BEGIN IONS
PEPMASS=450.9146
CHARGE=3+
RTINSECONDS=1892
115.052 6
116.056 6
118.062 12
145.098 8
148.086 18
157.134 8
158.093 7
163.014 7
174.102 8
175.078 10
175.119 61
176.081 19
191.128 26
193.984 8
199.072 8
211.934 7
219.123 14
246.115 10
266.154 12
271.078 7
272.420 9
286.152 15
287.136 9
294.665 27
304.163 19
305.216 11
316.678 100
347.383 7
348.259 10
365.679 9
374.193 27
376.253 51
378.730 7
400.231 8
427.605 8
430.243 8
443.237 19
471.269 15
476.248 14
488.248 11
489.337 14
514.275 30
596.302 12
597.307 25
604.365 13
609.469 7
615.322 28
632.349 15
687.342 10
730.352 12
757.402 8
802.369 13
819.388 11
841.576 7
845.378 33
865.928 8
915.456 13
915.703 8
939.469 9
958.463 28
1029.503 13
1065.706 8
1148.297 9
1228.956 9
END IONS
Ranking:
1. [+304.2071]-ALDDTARER: 0.99
PTMs: a TMTpro tag on the N-terminus | Formula: C49[13C]7H96N16[15N]2O20 | Calculated monoisotopic mass: 1349.7224 Da | Explained intensity: 54% | Bond coverage: 7 of 8 | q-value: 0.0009 | Protein: Lamin-B1 (Lmnb1, P14733) | Position in protein: 93-101 | Measured neutral mass: 1349.722 Da
Peak annotations: y1 175.119 | y2 304.163 | y4++ 266.154 | y5 632.349 | y5++ 316.678 | y6++ 374.193 | y8++ 488.248 | b1 376.253 | b2 489.337 | b3 604.365 | y1-NH3 158.093 | y2-H2O 286.152 | y2-NH3 287.136 | y3-NH3 443.237 | y4-NH3 514.275 | y5-NH3 615.322 | y6-NH3 730.352 | y6-NH3++ 365.679 | y7-NH3 845.378 | y8-NH3 958.463 | a1 348.259 | tag ion 305.216

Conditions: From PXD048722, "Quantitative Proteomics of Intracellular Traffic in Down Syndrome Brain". Taxonomy: Mus musculus. Sample conditions: strain: Ts65Dn x B6C3F1 offspring; material: cerebral cortex synaptic fraction; extract: Triton-insoluble synaptic fraction. Protein cleavage by trypsin. MS/MS acquired on Orbitrap Fusion.